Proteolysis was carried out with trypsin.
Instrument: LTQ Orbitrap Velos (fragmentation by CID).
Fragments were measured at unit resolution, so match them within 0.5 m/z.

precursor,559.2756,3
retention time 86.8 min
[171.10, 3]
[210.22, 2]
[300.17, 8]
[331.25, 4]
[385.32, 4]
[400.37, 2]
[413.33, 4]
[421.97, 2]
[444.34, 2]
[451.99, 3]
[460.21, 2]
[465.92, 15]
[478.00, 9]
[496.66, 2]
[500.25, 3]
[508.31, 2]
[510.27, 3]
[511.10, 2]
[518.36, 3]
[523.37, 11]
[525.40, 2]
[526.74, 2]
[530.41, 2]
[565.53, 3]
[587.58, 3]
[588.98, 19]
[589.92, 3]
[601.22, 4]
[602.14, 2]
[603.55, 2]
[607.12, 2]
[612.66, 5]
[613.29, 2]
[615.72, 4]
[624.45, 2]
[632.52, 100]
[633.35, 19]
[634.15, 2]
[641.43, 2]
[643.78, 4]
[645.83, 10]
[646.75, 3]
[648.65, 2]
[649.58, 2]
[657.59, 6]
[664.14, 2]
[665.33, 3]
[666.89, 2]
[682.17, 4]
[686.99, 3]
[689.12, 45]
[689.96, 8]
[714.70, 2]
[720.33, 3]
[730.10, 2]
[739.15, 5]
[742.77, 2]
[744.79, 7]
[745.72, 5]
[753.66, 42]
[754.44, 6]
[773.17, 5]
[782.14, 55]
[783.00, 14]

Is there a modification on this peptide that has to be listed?
No.

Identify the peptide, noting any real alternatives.
LGEISMDMPELERR
Chance of being right: 99%

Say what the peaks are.
331.25 = y2, 465.92 = y7++, 523.37 = y8++, 588.98 = y9++, 632.52 = y10++, 689.12 = y11++, 753.66 = y12++, 782.14 = y13++, 171.10 = b2, 300.17 = b3, 413.33 = b4, 500.25 = b5

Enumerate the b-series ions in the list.
b2, b3, b4 and b5.